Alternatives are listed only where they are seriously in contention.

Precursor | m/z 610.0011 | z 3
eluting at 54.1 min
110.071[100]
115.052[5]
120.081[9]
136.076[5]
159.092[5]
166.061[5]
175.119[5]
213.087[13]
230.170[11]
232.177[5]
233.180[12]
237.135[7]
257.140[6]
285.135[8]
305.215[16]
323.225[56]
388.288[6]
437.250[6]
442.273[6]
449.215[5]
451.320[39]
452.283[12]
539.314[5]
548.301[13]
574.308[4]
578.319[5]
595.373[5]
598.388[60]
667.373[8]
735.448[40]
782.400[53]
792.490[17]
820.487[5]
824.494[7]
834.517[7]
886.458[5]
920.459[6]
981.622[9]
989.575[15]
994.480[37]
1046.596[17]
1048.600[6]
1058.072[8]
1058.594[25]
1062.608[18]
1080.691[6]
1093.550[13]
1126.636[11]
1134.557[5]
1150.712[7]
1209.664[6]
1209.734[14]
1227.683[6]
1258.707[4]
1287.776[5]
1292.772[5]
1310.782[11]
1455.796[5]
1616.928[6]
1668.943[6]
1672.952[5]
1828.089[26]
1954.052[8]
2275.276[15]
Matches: {"[+304.2071]-HYWEVDVSGK[+304.2071]": "confident, 98%"}
Mods: a TMTpro tag on the N-terminus and a TMTpro tag on K10; Intensity explained: 21%; Bond coverage: 5 of 9; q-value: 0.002; Observed mass: 1826.981 Da; Residues the ladder does not order: Y2-E4, V5-D6, S8-G9
Fragment annotation:
451.320	y1 +K[+304.2071]
595.373	y3 +SG
442.273	b1 +[+304.2071]-H
920.459	b4 +YWE
1134.557	b6 +VD
110.071	immonium H
136.076	immonium Y
159.092	immonium W
305.215	cleaved tag

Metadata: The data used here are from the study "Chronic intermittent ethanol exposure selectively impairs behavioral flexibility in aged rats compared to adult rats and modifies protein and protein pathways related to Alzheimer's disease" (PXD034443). In terms of species, the sample is from Rattus norvegicus. The sample: material: hippocampus; time: aged (70 weeks old at start); tmt mix: ethanol gavage and water gavage rats; fraction: 3. For digestion, trypsin was used. Mass spectrometer: Q Exactive HF.